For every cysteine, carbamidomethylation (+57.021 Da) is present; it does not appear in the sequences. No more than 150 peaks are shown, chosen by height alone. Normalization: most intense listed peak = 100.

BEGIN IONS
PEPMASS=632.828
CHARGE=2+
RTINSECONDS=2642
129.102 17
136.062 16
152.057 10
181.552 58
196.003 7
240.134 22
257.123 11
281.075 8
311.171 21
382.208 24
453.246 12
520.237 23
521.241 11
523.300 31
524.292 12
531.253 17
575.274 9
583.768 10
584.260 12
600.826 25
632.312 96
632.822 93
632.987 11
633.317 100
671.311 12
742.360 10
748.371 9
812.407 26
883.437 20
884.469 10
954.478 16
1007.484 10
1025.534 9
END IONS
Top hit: APAAAAAM(+15.99)APPGPR (0.98)
Formula: C54H89N17O16S; Species: Mus musculus; Measured neutral mass: 1263.641 Da; Cleavage: one end was not made by the enzyme
Matched peaks:
ion	m/z
b3	240.134
b4	311.171
b5	382.208
b6	453.246
y5	523.300
b7	524.292
prec-CH4SO^2+	600.826
prec^2+	632.822
b8	671.311
b9	742.360
y8	812.407
y9	883.437
y10	954.478
y11	1025.534

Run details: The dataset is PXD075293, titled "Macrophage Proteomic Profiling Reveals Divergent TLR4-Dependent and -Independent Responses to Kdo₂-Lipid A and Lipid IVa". The sample material stems from Mus musculus. Sample conditions: strain: immortalized bone-marrow-derived macrophages (iBMDM); material: cells; genotype: wild type; treatment: Pam3CSK4 priming then transfected Kdo2-lipid A (double stimulation); time: 6 h priming then 24 h transfection. Digestion: trypsin. MS2 spectra: HCD, acquired on LTQ Orbitrap Elite.